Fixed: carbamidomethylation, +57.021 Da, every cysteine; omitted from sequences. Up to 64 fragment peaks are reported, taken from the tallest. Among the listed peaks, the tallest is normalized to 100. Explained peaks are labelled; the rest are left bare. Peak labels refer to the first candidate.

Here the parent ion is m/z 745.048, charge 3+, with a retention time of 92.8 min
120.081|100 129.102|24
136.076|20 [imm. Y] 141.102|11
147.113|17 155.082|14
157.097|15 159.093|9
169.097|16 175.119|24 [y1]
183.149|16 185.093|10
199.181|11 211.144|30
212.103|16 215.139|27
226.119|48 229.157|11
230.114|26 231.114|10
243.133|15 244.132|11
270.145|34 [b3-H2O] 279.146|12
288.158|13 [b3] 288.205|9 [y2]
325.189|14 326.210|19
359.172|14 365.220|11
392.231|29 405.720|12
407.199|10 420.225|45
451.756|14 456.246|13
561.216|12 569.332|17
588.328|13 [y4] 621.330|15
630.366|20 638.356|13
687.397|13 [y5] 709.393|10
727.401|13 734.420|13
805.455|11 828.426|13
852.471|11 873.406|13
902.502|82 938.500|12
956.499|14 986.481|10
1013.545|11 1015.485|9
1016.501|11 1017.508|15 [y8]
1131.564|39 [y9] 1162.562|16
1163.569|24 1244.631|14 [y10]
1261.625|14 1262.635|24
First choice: SSLIELMNTINNTDVHYIR
Confidence in the match: highly likely
Elemental formula: C96H157N27O32S
Matched intensity: 16%
Cleavages seen: 8 of 18
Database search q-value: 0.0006
Precursor neutral mass: 2232.122 Da
Stretches of unproven order: S1-L3, I4-T9, N12-D14, H16-Y17
Another precursor seems to contribute: SPTGLLSATQFTQPALTLMEK [z=3] - y1 147.113, b2 185.093, y3 407.199, b5 456.246, b6 569.332, y5 621.330, b8 727.401, y6 734.420, y7 805.455, y8 902.502

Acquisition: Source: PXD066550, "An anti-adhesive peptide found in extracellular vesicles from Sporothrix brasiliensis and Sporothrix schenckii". Source organism: Sporothrix sp. The proteins were cleaved with trypsin. Which instrument and fragmentation? Orbitrap Exploris 480 and HCD.